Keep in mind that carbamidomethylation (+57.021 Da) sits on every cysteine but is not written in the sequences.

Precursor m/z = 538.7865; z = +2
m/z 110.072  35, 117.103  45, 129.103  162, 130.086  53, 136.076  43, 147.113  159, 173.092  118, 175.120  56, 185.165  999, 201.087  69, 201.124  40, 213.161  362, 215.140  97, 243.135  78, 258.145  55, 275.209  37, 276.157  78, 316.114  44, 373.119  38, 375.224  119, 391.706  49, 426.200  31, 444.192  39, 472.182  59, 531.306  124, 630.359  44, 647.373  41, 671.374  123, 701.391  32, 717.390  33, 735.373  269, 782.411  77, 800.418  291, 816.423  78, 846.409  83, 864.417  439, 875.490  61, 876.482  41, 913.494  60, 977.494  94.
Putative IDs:
#1 VLEGM[Oxidation]GVVEK, near certain
Mods: oxidation on M5
Theoretical neutral mass: 1075.5583 Da
Explained intensity: 73%
Backbone bonds with an ion: 6 of 9
Fragment ions: y1-H2O = 129.103, y1-NH3 = 130.086, y1 = 147.113, a2 = 185.165, b2 = 213.161, internal LE-CO = 215.140, internal LE = 243.135, y2-H2O = 258.145, y2 = 276.157, y3 = 375.224, y7-CH4SO = 671.374, y7 = 735.373, y8-CH4SO = 800.418, y8-H2O = 846.409, y8 = 864.417, y9 = 977.494

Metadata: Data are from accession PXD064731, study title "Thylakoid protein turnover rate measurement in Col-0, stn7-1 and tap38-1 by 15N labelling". This sample is of Arabidopsis thaliana origin. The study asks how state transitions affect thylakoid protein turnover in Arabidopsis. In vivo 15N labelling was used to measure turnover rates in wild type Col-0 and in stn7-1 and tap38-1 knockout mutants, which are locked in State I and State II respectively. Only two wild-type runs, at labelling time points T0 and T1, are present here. Sample details: strain: Col-0; genotype: wild type; treatment: 15N metabolic labelling. Cleaved with trypsin. Measured on Orbitrap Exploris 240 (HCD).